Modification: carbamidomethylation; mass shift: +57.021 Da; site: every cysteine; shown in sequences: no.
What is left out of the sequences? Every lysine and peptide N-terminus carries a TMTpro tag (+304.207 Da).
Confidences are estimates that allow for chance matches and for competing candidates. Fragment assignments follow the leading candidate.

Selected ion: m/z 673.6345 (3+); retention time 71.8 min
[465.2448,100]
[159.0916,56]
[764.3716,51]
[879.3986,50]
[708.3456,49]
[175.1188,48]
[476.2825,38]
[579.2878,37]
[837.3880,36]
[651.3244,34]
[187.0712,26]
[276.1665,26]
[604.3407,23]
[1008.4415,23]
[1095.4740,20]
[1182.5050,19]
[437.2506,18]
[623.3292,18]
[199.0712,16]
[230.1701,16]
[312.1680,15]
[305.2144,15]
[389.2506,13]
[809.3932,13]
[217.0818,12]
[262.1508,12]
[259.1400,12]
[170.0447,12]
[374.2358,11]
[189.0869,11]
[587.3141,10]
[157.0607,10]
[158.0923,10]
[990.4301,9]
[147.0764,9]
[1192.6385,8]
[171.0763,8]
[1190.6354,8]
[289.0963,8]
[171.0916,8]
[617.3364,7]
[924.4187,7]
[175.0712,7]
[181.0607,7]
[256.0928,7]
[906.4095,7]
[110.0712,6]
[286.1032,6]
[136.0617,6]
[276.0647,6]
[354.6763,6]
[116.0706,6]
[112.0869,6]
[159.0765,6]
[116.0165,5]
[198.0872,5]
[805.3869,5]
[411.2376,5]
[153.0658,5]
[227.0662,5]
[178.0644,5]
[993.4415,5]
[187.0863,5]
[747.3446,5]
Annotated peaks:
y1+: 175.1188
y2+: 276.1665
y3+: 389.2506
y4+: 476.2825
y5+: 604.3407
y6+: 764.3716
y7+: 879.3986
y8+: 1008.4415
y9+: 1095.4740
y10+: 1182.5050
b1+: 465.2448
b2+: 651.3244
b3+: 708.3456
b4+: 837.3880
b5+: 924.4187
y1-NH3+: 158.0923
y2-NH3+: 259.1400
y5-NH3+: 587.3141
y6-NH3+: 747.3446
y8-H2O+: 990.4301
b5-H2O+: 906.4095
b6-H2O+: 993.4415
a1+: 437.2506
a2+: 623.3292
a4+: 809.3932
internal SS-CO: 147.0764
internal SS-H2O: 157.0607
internal GE-CO: 159.0765
internal SS: 175.0712
internal GE: 187.0712
internal ES-CO: 189.0869
internal ES-H2O: 199.0712
internal ES: 217.0818
internal DC: 276.0647
internal CQ: 289.0963
immonium R-NH3: 112.0869
immonium W: 159.0916
whole tag: 305.2144
Suggested sequence: CWGESSEDCQSLTR
Match probability: 99%
Also possible: n/a
Modified residues: only the fixed ones
Share of listed intensity explained: 79%
Organism: Homo sapiens
Observed mass: 2017.882 Da
Stretches of unproven order: none

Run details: Origin (species): Homo sapiens. The digestion used trypsin. Precursors were fragmented using HCD; instrument: Orbitrap Exploris 480.